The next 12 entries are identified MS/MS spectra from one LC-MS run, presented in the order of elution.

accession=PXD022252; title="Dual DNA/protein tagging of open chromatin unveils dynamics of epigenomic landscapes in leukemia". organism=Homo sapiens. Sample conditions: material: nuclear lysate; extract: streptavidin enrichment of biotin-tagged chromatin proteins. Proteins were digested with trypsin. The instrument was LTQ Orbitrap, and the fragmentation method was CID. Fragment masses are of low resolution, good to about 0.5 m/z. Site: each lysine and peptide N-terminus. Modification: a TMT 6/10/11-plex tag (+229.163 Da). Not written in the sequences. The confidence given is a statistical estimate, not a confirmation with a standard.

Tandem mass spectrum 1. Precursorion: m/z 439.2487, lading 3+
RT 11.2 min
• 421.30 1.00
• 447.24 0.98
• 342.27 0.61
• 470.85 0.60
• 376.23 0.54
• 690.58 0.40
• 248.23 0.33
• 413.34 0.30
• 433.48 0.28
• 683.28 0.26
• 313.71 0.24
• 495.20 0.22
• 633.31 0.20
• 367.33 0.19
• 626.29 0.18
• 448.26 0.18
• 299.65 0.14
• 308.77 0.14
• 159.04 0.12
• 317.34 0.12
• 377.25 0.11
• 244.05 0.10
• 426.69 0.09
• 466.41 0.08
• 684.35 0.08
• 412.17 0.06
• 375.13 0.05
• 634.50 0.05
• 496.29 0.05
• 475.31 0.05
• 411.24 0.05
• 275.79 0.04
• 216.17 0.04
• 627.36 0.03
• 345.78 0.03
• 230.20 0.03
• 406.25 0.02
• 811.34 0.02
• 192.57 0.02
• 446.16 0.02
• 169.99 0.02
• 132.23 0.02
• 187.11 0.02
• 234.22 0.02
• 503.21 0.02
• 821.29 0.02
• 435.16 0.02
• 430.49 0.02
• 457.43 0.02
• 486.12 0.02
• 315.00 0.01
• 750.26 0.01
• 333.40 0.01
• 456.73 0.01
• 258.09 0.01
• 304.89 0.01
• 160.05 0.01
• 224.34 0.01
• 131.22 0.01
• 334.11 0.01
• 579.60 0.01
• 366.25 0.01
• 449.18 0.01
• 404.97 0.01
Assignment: HQMGWAK
Probability correct: 99%
Matched intensity: 64%; Precursor neutral mass: 1314.724 Da
Fragment matches:
159.04: imm(W)
248.23: b2(2+)
313.71: b3(2+)
317.34: y3(2+)
342.27: b4(2+)
345.78: y4(2+)
376.23: y1
377.25: y1+i
411.24: y5(2+)
426.69: b5-17(2+) or b5-18(2+)
433.48: prec-18(3+)
447.24: y2
448.26: y2+i
470.85: b6(2+)
475.31: y6(2+)
495.20: b2
496.29: b2+i
626.29: b3
627.36: b3+i
633.31: y3
634.50: y3+i
683.28: b4
684.35: b4+i

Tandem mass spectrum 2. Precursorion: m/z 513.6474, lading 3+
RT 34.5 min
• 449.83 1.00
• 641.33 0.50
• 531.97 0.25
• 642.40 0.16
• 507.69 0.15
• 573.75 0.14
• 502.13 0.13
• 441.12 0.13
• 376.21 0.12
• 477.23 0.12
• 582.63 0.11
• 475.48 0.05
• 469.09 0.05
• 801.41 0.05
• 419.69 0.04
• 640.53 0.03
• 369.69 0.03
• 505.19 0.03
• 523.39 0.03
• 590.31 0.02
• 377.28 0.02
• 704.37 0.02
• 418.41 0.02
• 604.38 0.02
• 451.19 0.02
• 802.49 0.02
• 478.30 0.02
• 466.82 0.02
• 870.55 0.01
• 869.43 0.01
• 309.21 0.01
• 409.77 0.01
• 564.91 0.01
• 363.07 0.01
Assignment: LSPNPPNLTK
Probability correct: 99%
Matched intensity: 87%; Precursor neutral mass: 1537.920 Da
Fragment matches:
369.69: b5(2+)
376.21: y1
377.28: y1+i
418.41: b6(2+)
441.12: y6-17(2+) or y6-18(2+)
449.83: y6(2+)
475.48: b7(2+)
477.23: y2
478.30: y2+i
507.69: prec-18(3+)
531.97: b8(2+)
573.75: b9-18(2+) or b9-17(2+)
582.63: b9(2+)
590.31: y3
641.33: b4
642.40: b4+i
704.37: y4
801.41: y5
802.49: y5+i

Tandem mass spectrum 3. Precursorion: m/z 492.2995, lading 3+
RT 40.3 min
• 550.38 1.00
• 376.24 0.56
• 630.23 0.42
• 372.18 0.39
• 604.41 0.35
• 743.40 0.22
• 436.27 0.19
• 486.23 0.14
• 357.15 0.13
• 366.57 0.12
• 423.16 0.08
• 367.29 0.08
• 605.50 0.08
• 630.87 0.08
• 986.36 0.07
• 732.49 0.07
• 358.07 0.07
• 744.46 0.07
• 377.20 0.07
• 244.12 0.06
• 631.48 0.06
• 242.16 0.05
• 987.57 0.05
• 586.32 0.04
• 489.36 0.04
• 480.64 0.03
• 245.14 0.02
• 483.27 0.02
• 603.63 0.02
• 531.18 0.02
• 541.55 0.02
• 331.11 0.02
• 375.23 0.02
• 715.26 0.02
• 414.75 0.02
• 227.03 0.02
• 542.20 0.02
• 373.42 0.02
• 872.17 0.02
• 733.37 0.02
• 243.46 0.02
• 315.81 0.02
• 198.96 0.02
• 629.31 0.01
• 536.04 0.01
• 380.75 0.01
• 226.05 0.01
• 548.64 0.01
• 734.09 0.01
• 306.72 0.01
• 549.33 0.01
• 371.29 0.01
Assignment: EATVIQDLK
Probability correct: 99%
Matched intensity: 79%; Precursor neutral mass: 1473.877 Da
Fragment matches:
366.57: y4(2+)
372.18: b5(2+)
376.24: y1
377.20: y1+i
423.16: y5(2+)
436.27: b6(2+)
486.23: prec-18(3+)
489.36: y2
550.38: b8(2+)
586.32: y3-18
604.41: y3
605.50: y3+i
630.23: b4
732.49: y4
733.37: y4+i
743.40: b5
744.46: b5+i
986.36: b7

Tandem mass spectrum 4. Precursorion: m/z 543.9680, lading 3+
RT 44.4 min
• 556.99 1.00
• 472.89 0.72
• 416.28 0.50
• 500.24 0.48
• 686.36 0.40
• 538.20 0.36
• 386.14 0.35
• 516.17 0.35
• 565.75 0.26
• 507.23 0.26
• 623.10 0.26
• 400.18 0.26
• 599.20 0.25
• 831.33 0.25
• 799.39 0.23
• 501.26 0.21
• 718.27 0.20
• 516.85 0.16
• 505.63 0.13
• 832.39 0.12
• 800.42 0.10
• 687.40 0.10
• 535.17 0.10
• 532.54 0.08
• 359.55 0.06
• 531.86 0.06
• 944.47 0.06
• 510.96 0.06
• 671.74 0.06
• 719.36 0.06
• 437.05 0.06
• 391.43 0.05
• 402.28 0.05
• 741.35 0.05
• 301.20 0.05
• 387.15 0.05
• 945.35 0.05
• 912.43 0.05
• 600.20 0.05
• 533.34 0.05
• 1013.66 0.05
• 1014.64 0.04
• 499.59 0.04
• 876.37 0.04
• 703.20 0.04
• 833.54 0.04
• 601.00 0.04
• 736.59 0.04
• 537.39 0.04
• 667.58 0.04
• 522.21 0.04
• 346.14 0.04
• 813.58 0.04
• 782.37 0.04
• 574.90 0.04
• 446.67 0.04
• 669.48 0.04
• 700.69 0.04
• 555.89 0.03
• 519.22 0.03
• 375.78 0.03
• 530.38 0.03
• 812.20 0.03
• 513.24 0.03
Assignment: SQSWILSVNPNR
Probability correct: 99%
Matched intensity: 77%; Precursor neutral mass: 1628.882 Da
Fragment matches:
386.14: y3
387.15: y3+i
400.18: y7(2+)
416.28: b5(2+)
472.89: b6(2+)
500.24: y4
501.26: y4+i
507.23: b7-18(2+)
516.17: b7(2+)
538.20: prec-18(3+)
556.99: b8-18(2+)
565.75: b8(2+)
599.20: y5
600.20: y5+i
623.10: b9(2+)
686.36: y6
687.40: y6+i
718.27: b4
799.39: y7
800.42: y7+i
831.33: b5
832.39: b5+i
912.43: y8
944.47: b6

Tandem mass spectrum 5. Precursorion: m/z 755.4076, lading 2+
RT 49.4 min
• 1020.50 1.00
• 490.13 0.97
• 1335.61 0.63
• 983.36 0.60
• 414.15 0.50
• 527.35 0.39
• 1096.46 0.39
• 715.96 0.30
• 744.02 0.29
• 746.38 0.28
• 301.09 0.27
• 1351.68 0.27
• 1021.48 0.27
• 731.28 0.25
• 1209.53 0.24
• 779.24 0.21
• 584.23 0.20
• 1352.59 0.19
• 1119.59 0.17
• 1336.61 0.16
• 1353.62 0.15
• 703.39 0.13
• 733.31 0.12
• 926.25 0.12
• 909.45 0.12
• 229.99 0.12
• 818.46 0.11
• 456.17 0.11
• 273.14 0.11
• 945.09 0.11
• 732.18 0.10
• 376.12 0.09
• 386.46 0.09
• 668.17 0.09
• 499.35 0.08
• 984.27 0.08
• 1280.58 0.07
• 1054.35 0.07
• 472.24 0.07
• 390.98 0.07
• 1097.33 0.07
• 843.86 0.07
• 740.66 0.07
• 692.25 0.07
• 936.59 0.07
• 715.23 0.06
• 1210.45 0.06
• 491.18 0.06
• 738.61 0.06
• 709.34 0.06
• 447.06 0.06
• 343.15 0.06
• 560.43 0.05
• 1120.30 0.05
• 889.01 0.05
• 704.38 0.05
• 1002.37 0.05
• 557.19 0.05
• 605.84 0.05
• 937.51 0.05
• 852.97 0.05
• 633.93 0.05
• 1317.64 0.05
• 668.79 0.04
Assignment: ALLGFSSDVTDR
Probability correct: 99%
Matched intensity: 71%; Precursor neutral mass: 1508.801 Da
Fragment matches:
273.14: a1
301.09: b1
390.98: y3
414.15: b2
472.24: y4-18
490.13: y4
491.18: y4+i
499.35: a3
527.35: b3
584.23: b4
692.25: y6
703.39: a5
731.28: b5
732.18: b5+i
746.38: prec-18(2+)
779.24: y7
818.46: b6
926.25: y8
983.36: y9
984.27: y9+i
1002.37: b8-18
1020.50: b8
1021.48: b8+i
1096.46: y10
1097.33: y10+i
1119.59: b9
1209.53: y11
1210.45: y11+i
1317.64: b11-18
1335.61: b11
1336.61: b11+i

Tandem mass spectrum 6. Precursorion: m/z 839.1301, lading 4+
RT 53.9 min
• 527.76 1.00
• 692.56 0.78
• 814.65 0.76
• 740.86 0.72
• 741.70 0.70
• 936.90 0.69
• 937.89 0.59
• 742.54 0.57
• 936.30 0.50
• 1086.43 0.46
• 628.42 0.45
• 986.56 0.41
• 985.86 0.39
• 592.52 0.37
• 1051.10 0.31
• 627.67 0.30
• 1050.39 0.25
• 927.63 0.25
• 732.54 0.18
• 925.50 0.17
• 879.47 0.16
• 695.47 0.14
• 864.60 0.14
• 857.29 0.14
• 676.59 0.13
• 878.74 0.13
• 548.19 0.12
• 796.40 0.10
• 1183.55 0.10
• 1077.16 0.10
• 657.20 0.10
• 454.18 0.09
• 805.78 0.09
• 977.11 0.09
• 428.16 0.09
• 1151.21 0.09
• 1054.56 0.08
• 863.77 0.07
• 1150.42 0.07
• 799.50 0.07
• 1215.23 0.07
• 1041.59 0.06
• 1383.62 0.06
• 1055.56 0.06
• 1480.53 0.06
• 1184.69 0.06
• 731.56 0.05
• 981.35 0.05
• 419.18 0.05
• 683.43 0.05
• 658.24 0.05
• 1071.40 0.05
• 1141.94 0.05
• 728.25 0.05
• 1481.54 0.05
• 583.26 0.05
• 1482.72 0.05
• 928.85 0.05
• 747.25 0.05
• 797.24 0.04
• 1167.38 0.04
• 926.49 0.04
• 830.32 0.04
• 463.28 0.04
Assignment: VVVPATEEEAEVDEFPTDGEM(ox)SAQEEDR
Probability correct: 99%
Matched intensity: 46%; Precursor neutral mass: 3352.491 Da
Fragment matches:
419.18: y3
548.19: y4
676.59: y5
692.56: y12(2+) or b11(2+)
695.47: b5
740.86: y13(2+)
747.25: y6
796.40: b6
797.24: b6+i
805.78: y14-18(2+) or y14-17(2+)
814.65: y14(2+)
878.74: y15(2+)
925.50: b7
926.49: b7+i
927.63: y16-18(2+)
936.30: y16(2+)
977.11: b16-18(2+) or y17-18(2+)
981.35: y8
985.86: y17(2+) or b16(2+)
1041.59: y18-18(2+)
1050.39: y18(2+)
1054.56: b8
1055.56: b8+i
1077.16: y19-18(2+)
1086.43: y19(2+)
1183.55: b9
1184.69: b9+i
1215.23: y21(2+)
1383.62: y12
1480.53: y13
1481.54: y13+i

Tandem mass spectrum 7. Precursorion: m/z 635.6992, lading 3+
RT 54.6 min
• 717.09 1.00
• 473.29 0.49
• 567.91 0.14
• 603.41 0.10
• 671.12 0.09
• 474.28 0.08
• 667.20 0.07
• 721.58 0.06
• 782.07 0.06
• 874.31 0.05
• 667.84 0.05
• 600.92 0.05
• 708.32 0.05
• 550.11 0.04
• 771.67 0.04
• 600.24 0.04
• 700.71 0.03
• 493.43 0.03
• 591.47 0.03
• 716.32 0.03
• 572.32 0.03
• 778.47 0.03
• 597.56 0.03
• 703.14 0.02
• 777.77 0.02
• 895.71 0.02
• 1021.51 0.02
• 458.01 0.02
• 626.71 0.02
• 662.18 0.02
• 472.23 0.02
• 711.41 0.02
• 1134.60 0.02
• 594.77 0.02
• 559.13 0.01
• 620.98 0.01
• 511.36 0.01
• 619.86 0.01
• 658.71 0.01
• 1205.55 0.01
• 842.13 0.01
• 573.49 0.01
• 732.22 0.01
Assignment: FLTSDNNIAQVPK
Probability correct: 99%
Matched intensity: 67%; Precursor neutral mass: 1904.076 Da
Fragment matches:
473.29: y2
474.28: y2+i
567.91: b8(2+)
572.32: y3
573.49: y3+i
591.47: b3
603.41: b9(2+)
700.71: y4
717.09: b11(2+)
771.67: y5

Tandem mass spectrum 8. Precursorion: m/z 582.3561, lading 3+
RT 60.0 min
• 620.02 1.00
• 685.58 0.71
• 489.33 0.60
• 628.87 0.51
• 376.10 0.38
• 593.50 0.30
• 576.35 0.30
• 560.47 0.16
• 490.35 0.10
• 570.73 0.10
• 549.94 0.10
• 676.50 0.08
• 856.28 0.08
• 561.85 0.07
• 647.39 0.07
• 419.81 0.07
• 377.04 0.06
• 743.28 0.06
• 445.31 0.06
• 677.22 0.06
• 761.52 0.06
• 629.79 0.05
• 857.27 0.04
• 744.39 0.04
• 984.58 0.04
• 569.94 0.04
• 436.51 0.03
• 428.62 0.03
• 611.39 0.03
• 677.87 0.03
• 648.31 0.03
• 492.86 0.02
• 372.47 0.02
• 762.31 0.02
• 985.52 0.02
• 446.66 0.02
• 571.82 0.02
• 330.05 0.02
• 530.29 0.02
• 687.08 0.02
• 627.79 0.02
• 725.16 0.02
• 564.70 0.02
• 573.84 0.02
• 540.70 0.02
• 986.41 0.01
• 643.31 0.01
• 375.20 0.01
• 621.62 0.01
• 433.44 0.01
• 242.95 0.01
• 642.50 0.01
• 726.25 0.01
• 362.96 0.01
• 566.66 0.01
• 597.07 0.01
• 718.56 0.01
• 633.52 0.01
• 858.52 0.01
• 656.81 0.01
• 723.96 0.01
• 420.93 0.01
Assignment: IADLTLQNSAIK
Probability correct: 99%
Matched intensity: 82%; Precursor neutral mass: 1744.046 Da
Fragment matches:
376.10: y1
377.04: y1+i
419.81: b6-18(2+)
445.31: y6(2+)
489.33: y2
490.35: y2+i
549.94: b8(2+)
560.47: y3
576.35: prec-18(3+)
593.50: b9(2+)
620.02: b10-18(2+)
628.87: b10(2+)
647.39: y4
648.31: y4+i
676.50: b11-18(2+)
685.58: b11(2+)
743.28: b5
761.52: y5
984.58: b7
985.52: b7+i

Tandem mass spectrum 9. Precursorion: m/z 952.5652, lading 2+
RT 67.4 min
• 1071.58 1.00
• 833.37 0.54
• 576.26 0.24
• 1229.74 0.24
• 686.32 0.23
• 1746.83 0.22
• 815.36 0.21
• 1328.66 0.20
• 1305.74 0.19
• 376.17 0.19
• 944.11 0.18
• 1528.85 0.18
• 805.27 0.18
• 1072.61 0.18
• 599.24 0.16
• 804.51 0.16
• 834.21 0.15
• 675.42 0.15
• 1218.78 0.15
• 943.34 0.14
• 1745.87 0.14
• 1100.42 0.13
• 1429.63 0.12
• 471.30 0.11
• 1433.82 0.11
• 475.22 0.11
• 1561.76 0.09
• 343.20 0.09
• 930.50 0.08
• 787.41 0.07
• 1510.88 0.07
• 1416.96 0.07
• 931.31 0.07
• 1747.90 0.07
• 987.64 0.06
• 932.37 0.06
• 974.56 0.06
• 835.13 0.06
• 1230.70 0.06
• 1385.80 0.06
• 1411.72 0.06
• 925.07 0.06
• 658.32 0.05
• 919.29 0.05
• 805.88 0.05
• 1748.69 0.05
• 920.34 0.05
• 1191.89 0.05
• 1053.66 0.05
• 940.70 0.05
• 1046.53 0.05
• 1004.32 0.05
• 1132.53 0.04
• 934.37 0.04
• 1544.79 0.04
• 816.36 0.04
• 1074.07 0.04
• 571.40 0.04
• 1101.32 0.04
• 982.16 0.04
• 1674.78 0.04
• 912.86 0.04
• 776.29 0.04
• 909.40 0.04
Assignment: LQQSFPGIEVTVK
Probability correct: 99%
Matched intensity: 77%; Precursor neutral mass: 1903.116 Da
Fragment matches:
343.20: b1
376.17: y1
471.30: b2
475.22: y2
571.40: a3
576.26: y3
599.24: b3
675.42: y4
686.32: b4
787.41: y5-17
804.51: y5
805.27: a5
815.36: b5-18
833.37: b5
834.21: b5+i
930.50: b6
943.34: prec-18(2+)
974.56: y7
987.64: b7
1053.66: y8-18
1071.58: y8
1072.61: y8+i
1100.42: b8
1101.32: b8+i
1218.78: y9
1229.74: b9
1230.70: b9+i
1305.74: y10
1328.66: b10
1411.72: b11-18
1429.63: b11
1433.82: y11
1510.88: b12-18
1528.85: b12
1544.79: y12-17
1561.76: y12

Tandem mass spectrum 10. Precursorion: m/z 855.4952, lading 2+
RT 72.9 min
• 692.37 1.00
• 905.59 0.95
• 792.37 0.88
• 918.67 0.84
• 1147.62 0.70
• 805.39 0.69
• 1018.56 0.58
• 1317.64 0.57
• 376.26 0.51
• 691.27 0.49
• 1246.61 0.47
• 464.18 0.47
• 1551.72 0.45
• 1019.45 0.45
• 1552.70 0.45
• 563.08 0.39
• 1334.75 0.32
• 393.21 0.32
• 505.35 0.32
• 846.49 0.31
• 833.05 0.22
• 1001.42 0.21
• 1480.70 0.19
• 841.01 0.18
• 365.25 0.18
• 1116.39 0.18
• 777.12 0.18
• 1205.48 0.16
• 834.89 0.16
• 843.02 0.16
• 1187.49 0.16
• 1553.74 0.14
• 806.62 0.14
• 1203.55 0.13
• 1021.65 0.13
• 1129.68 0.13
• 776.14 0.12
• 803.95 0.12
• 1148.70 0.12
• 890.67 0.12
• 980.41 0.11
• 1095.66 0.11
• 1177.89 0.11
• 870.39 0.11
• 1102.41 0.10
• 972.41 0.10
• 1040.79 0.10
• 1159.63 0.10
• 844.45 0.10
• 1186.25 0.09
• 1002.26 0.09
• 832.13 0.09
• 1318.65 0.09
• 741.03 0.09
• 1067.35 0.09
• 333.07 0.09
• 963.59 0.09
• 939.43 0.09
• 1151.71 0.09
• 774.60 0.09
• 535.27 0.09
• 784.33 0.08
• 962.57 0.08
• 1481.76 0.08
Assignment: YAVEILTWEK
Probability correct: 99%
Matched intensity: 66%; Precursor neutral mass: 1708.976 Da
Fragment matches:
365.25: a1
376.26: y1
393.21: b1
464.18: b2
505.35: y2
535.27: a3
563.08: b3
691.27: y3
692.37: b4
792.37: y4
805.39: b5
846.49: prec-18(2+)
905.59: y5
918.67: b6
1001.42: b7-18 or y6-17
1018.56: y6
1129.68: y7-18
1147.62: y7
1148.70: y7+i
1187.49: b8-18
1205.48: b8
1246.61: y8
1317.64: y9
1318.65: y9+i
1334.75: b9

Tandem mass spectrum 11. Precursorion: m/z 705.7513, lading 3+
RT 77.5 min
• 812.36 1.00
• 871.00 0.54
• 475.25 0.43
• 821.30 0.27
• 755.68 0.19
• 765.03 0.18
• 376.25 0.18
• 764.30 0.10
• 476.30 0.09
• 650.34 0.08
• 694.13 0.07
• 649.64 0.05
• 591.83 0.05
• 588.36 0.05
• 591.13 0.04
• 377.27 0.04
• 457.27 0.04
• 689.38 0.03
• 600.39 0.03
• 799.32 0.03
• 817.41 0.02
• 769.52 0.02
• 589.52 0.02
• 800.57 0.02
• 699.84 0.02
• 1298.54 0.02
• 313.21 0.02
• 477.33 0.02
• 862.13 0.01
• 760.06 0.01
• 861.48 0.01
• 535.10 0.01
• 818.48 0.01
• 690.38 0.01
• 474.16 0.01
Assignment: NSGPALTESLVQTLVK
Probability correct: 90%
Matched intensity: 72%; Precursor neutral mass: 2114.232 Da
Fragment matches:
376.25: y1
377.27: y1+i
457.27: y2-18
475.25: y2
476.30: y2+i
588.36: y3
589.52: y3+i
591.13: b10-18(2+)
600.39: b10(2+)
650.34: b11(2+)
689.38: y4
690.38: y4+i
755.68: b13-18(2+)
764.30: b13(2+)
769.52: b6
799.32: y5-18
812.36: b14-18(2+)
817.41: y5
818.48: y5+i
821.30: b14(2+)

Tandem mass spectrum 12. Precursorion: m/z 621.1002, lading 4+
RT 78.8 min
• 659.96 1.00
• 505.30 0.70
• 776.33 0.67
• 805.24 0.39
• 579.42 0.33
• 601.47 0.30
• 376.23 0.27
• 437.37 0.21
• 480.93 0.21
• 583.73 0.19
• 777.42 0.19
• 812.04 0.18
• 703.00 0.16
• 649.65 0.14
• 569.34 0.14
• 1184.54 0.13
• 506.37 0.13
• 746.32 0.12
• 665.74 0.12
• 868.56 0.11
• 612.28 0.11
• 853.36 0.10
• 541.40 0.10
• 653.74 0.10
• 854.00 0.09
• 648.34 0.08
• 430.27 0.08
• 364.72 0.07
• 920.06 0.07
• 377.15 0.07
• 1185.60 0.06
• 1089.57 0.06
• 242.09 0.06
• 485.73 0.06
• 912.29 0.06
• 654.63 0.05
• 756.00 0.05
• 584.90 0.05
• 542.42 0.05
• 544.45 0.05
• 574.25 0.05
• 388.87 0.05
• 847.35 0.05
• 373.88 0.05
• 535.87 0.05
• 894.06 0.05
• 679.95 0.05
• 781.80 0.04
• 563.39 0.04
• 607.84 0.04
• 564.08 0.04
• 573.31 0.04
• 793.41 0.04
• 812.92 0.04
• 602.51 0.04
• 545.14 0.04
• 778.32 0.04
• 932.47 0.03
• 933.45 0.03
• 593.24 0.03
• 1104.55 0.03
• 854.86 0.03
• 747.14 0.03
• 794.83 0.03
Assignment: ESSDQPPTIPVEILQLEK
Probability correct: 99%
Matched intensity: 48%; Precursor neutral mass: 2480.372 Da
Fragment matches:
376.23: y1
377.15: y1+i
430.27: y5(2+)
437.37: b6(2+)
505.30: y2
506.37: y2+i
583.73: b9-18(2+)
648.34: b4
649.65: y9(2+)
746.32: y4
747.14: y4+i
776.33: b5
777.42: b5+i
805.24: y12(2+)
812.04: b13(2+)
853.36: y13(2+)
868.56: b14(2+)
932.47: b15(2+)
1184.54: b9
1185.60: b9+i